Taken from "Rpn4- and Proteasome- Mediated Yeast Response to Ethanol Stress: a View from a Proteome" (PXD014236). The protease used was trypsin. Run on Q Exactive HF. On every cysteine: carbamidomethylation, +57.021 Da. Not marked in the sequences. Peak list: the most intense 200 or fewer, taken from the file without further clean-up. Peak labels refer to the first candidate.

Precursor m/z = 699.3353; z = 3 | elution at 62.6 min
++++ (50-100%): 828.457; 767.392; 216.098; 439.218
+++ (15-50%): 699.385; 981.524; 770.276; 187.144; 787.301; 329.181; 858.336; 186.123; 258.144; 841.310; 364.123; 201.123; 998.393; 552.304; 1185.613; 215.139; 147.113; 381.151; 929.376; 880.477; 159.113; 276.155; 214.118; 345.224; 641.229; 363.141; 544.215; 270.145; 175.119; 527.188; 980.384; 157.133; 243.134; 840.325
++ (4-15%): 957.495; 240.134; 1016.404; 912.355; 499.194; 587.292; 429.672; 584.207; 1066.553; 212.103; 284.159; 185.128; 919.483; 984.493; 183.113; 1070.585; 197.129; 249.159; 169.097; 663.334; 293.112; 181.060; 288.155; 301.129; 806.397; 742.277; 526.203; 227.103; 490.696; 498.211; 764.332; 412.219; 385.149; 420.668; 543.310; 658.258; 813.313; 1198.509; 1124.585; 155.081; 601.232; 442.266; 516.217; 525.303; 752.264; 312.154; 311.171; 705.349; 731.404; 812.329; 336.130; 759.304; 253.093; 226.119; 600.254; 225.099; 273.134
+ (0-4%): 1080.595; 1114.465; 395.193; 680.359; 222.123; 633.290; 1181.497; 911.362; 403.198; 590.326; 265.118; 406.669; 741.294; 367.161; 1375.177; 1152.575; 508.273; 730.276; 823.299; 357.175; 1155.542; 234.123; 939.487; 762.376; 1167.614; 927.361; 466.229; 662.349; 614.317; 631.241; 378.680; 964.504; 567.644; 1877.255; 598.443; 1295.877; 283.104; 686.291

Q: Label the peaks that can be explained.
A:
y1	147.113
y2	276.155
y3	439.218
y4	552.304
y5	680.359
y6	767.392
y7	880.477
y8	981.524
y9	1080.595
y10	1167.614
b3	381.151
b4	544.215
b5	601.232
b6	658.258
b7	787.301
b8	858.336
b8++	429.672
b9	929.376
b10	1016.404
y2-H2O	258.144
y5-H2O	662.349
y5-NH3	663.334
y8-NH3	964.504
b3-H2O	363.141
b3-NH3	364.123
b4-H2O	526.203
b4-NH3	527.188
b5-NH3	584.207
b6-NH3	641.229
b7-NH3	770.276
b7-H2O++	385.149
b8-H2O	840.325
b8-NH3	841.310
b8-H2O++	420.668
b9-H2O	911.362
b9-NH3	912.355
b10-H2O	998.393
b12-H2O	1198.509
b12-NH3++	600.254
b15-NH3++	764.332
a2	216.098
a4	516.217
a7	759.304
int. VT-H2O	183.113
int. TL-CO	187.144
int. TL-H2O	197.129
int. VT	201.123
int. TL	215.139
int. DH-CO	225.099
int. DH	253.093
int. YE-CO	265.118
int. SVT-H2O	270.145
int. HY-CO	273.134
int. SVT	288.155
int. YE	293.112
int. HY	301.129
int. LSQ-H2O	311.171
int. LSQ	329.181
int. LSQL	442.266

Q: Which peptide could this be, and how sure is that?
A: QDHYGGEAASVTLSQLYEK
Match confidence: almost certain, 99%
Close rivals: none in contention